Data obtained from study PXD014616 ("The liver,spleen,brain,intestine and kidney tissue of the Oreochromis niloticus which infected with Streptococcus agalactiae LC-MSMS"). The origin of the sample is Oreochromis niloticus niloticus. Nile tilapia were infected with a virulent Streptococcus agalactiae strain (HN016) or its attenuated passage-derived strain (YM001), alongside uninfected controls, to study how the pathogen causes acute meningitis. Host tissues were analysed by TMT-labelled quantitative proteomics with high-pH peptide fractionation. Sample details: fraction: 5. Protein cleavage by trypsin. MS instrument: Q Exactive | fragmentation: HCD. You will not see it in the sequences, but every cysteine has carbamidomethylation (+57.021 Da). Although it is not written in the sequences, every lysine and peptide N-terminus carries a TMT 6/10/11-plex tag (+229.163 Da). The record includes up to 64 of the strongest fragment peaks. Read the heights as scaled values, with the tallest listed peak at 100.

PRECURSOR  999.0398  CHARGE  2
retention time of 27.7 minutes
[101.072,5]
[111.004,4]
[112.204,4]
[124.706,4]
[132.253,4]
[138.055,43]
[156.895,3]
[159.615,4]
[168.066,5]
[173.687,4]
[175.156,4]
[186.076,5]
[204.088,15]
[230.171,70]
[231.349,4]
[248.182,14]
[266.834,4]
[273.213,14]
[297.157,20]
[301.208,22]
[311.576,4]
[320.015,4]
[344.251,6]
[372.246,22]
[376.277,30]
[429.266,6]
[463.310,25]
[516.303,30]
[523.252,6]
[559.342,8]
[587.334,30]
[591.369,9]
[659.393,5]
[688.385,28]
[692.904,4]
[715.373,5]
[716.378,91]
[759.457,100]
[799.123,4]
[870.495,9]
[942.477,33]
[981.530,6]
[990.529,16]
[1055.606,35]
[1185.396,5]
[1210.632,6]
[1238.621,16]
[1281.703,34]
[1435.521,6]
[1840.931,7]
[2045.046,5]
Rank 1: AAGSAEPEPAQPAQSK, probability 99%
PTMs: only the fixed ones | Elemental formula: C80[13C]8H143N21[15N]2O29 | Monoisotopic mass: 1996.0631 Da | Intensity explained: 79% | Protein: Eukaryotic translation initiation factor 3 subunit G (EIF3G, A0A669E3U3) | Taxon: Oreochromis niloticus | Stretches of unproven order: P7-E8, P9-Q11, P12-A13
Assigned peaks: y1 = 376.277; y2 = 463.310; y3 = 591.369; y5 = 759.457; y8 = 1055.606; y10 = 1281.703; b1 = 301.208; b2 = 372.246; b3 = 429.266; b4 = 516.303; b5 = 587.334; b6 = 716.378; b8 = 942.477; b11 = 1238.621; y6-NH3 = 870.495; a1 = 273.213; a2 = 344.251; a5 = 559.342; a6 = 688.385; a11 = 1210.632; precursor-NH3^2+ = 990.529; internal PAQ = 297.157; internal PEPAQ = 523.252; Q immonium = 101.072; cleaved tag = 230.171